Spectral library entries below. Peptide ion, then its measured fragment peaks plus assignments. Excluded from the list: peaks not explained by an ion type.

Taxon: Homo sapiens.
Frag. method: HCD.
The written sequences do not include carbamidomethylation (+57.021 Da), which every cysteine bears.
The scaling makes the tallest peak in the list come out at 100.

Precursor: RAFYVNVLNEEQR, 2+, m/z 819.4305
{1481.74, 20.16} "y12"
{1464.73, 8.14} "b12 isotope"
{1463.73, 7.94} "b12"
{1435.73, 6.91} "a12"
{1410.70, 13.86} "y11"
{1335.67, 26.94} "b11"
{1318.64, 5.81} "b11-17"
{1307.68, 14.08} "a11"
{1263.63, 9.76} "y10"
{1206.63, 14.91} "b10"
{1178.63, 8.48} "a10"
{1100.57, 11.19} "y9"
{1077.59, 10.48} "b9"
{1001.50, 17.13} "y8"
{963.54, 17.39} "b8"
{935.55, 7.66} "a8"
{887.46, 7.09} "y7"
{850.46, 16.71} "b7"
{822.46, 11.93} "a7"
{810.91, 100.00} "parent-17^2+"
{810.42, 7.53} "parent-18^2+"
{788.39, 11.12} "y6"
{751.39, 14.04} "b6"
{675.31, 7.12} "y5"
{658.28, 6.41} "y5-17"
{637.35, 8.27} "b5"
{538.28, 5.69} "b4"
{521.25, 8.04} "b4-17"
{432.22, 17.44} "y3"
{357.18, 8.49} "internal-LNE"
{303.18, 58.00} "y2"
{286.15, 13.69} "y2-17"
{244.09, 14.62} "internal-NE"
{211.12, 9.96} "b2-17"
{175.12, 37.23} "y1"
{158.09, 7.61} "y1-17"
{157.11, 11.52} "y1-18"
Probability: 0.90

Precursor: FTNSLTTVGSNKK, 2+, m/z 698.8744
{1148.63, 32.83} "y11"
{1034.58, 28.18} "y10"
{947.55, 29.03} "y9"
{834.47, 94.90} "y8"
{733.43, 35.11} "y7"
{690.37, 30.44} "parent-17^2+"
{689.87, 23.68} "parent-18^2+"
{625.34, 16.04} "y12^2+"
{574.82, 25.86} "y11^2+"
{533.30, 48.56} "y5"
{450.20, 19.14} "b4"
{432.19, 19.52} "b4-18"
{363.17, 9.73} "b3"
{345.15, 12.29} "b3-18"
{249.12, 30.73} "b2"
{231.11, 16.07} "b2-18"
{221.13, 51.06} "a2"
{216.10, 26.09} "internal-TN"
{202.08, 15.87} "internal-NS"
{198.09, 9.61} "internal-TN-18"
{147.11, 16.89} "y1"
{129.10, 25.48} "y1-18"
{120.08, 100.00} "Imm-F"
Probability: 0.99

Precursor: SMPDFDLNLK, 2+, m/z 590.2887
{961.50, 43.19} "y8"
{864.45, 39.50} "y7"
{749.42, 34.35} "y6"
{602.35, 9.16} "y5"
{487.32, 13.55} "y4"
{481.25, 100.00} "y8^2+"
{475.18, 12.57} "internal-PDFD"
{374.24, 8.43} "y3"
{260.20, 11.96} "y2"
{219.08, 12.59} "b2"
{213.09, 31.86} "internal-PD"
{191.09, 60.45} "a2"
{185.09, 19.67} "internal-PD-28"
{147.11, 23.86} "y1"
{130.09, 13.33} "y1-17"
{129.10, 63.43} "y1-18"
{120.08, 39.89} "Imm-F"
{104.05, 14.33} "Imm-M"
{87.06, 10.85} "Imm-N"
{86.10, 83.50} "Imm-L/I"
{84.08, 49.41} "Imm-K-17"
Probability: 0.99

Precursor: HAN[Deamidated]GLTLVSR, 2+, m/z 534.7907
{931.51, 56.69} "y9"
{860.48, 99.02} "y8"
{843.46, 15.00} "y8-17"
{842.47, 9.31} "y8-18"
{745.45, 78.32} "y7"
{575.35, 8.51} "y5"
{525.78, 8.53} "parent-18^2+"
{324.13, 14.37} "b3"
{306.12, 18.92} "b3-18"
{209.10, 100.00} "b2"
{181.11, 40.75} "a2"
{175.12, 23.33} "y1"
{110.07, 90.92} "Imm-H"
Probability: 0.99